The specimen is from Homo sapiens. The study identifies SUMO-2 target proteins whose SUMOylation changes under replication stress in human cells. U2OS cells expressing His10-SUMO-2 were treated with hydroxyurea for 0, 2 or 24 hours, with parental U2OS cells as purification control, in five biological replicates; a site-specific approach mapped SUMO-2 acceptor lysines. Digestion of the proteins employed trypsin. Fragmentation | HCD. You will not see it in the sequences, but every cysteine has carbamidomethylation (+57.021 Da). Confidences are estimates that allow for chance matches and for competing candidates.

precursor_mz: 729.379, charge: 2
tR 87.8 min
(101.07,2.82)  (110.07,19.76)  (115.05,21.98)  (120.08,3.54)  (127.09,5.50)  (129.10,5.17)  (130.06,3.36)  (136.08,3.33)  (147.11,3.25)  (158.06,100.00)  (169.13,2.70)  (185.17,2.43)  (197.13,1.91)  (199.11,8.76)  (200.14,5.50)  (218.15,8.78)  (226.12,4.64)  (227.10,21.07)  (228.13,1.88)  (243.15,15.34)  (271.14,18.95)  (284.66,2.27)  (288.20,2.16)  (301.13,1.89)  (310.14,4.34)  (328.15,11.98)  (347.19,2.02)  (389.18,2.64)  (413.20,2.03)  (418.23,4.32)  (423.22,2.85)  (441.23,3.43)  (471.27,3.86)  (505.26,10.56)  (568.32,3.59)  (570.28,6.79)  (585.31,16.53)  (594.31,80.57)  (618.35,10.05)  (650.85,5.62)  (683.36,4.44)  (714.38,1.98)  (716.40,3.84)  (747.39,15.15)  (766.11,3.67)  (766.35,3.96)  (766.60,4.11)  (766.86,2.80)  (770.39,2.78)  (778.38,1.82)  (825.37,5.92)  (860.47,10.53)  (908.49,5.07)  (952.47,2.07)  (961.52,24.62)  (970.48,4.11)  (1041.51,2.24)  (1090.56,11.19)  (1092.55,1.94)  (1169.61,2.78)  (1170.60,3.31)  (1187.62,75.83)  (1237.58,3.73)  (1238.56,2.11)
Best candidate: (carb)-NIPETLELSAEAK
Probability: 99%
Alternatives: none found
Modified residues: carbamylation on the N-terminus
Chemical formula: C62H104N16O24
Protein match: RNA-binding protein 33 (RBM33, Q96EV2)
Position in protein: 241-253
Organism: Homo sapiens
Measured neutral mass: 1456.743 Da
Residues whose order the peaks leave open: none
Peaks accounted for: 129.10 (y1-H2O), 130.06 (a1), 147.11 (y1), 158.06 (b1), 199.11 (internal-PE-CO), 200.14 (y2-H2O), 218.15 (y2), 227.10 (internal-PE), 243.15 (a2), 271.14 (b2), 310.14 (internal-PET-H2O), 328.15 (internal-PET), 347.19 (y3), 418.23 (y4), 441.23 (internal-IPET), 505.26 (y5), 570.28 (internal-PETLE), 585.31 (y11-H2O²⁺), 594.31 (y11²⁺), 618.35 (y6), 650.85 (y12²⁺), 683.36 (internal-PETLEL), 747.39 (y7), 860.47 (y8), 961.52 (y9), 1090.56 (y10), 1169.61 (y11-H2O), 1170.60 (y11-NH3), 1187.62 (y11)